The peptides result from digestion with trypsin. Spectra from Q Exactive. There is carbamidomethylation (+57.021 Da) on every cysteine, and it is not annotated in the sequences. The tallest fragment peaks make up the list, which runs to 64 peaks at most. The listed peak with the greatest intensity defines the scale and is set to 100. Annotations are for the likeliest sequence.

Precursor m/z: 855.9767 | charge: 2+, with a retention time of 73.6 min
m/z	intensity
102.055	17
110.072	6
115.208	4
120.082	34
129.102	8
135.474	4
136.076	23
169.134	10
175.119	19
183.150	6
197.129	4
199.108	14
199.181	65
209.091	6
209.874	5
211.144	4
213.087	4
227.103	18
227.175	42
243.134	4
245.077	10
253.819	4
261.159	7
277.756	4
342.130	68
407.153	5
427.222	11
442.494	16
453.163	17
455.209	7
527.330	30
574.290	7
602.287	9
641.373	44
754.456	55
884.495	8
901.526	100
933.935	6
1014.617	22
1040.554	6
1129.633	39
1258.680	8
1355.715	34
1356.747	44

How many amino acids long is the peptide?
Its length is 15 residues.

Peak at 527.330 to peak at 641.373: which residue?
Observed 114.043, residue mass 114.043, matched to asparagine (N).

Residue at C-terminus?
R, that is, arginine.

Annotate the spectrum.
175.12 y1 +R, 527.33 y5, 641.37 y6 +N, 754.46 y7 +L, 901.53 y8 +F, 1014.62 y9 +I, 1129.63 y10 +D, 1258.68 y11 +E, 227.18 b2 +IL, 884.50 y8-NH3, 199.18 a2, 183.15 PI-CO internal, 199.11 EP-CO internal, 209.09 EP-H2O internal, 211.14 PI internal, 227.10 EP internal, 243.13 LE internal, 245.08 ED internal, 261.16 IF internal, 342.13 PED internal, 102.06 immonium E, 120.08 immonium F

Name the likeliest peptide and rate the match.
- ILEPEDIFLNPIAAR (99%)

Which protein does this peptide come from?
NlpC/P60 family protein (FUT82_05435, A0A0B7GUJ5, Treponema phagedenis), residues 158 to 172.

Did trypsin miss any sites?
None.

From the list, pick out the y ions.
y1, y5, y6, y7, y8, y9, y10 and y11.

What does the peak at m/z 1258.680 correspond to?
The signal at m/z 1258.680 corresponds to y11, namely the last 11 residues (EDIFLNPIAAR), charge 1+.